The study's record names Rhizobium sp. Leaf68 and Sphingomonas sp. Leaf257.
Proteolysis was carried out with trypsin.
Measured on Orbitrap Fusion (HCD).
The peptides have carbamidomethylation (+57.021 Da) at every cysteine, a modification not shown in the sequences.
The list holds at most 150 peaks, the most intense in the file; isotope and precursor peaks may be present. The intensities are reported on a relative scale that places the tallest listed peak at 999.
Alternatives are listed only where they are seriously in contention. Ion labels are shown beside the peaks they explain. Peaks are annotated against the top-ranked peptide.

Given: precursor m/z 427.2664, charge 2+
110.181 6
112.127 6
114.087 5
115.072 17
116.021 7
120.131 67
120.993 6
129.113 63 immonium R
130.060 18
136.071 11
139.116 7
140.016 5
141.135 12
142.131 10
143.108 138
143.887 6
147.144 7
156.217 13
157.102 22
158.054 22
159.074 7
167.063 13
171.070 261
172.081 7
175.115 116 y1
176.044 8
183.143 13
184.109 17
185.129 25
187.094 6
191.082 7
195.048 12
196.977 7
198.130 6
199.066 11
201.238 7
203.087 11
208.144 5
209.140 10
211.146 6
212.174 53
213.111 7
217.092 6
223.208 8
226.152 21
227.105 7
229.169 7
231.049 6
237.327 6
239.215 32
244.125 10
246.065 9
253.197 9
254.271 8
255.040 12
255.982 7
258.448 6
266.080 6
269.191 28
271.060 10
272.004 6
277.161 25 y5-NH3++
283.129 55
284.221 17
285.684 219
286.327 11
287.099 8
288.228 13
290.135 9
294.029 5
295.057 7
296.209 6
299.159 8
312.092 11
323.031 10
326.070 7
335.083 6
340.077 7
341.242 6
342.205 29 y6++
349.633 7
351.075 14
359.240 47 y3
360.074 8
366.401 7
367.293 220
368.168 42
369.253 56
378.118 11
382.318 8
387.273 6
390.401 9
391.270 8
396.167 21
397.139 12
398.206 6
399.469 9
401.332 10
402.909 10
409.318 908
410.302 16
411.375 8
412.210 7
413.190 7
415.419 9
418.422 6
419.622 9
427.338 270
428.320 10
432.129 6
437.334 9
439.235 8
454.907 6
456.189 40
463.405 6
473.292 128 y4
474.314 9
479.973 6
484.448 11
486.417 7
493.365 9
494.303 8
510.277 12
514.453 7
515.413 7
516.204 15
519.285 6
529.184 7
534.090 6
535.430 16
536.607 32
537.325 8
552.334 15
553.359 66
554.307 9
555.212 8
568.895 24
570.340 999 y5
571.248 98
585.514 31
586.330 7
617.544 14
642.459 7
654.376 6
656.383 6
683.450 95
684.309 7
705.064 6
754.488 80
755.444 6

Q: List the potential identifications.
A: VAIPNALR
Match probability: 99%

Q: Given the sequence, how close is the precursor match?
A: Taking 427.2663 as the calculated m/z, the error equals +0.1 ppm.

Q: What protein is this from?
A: Division/cell wall cluster transcriptional repressor MraZ (N4G62_11660, A0ABU5LRY5, Sphingomonas sanguinis), residues 38 to 45; it is shared, with other genes numbering 3.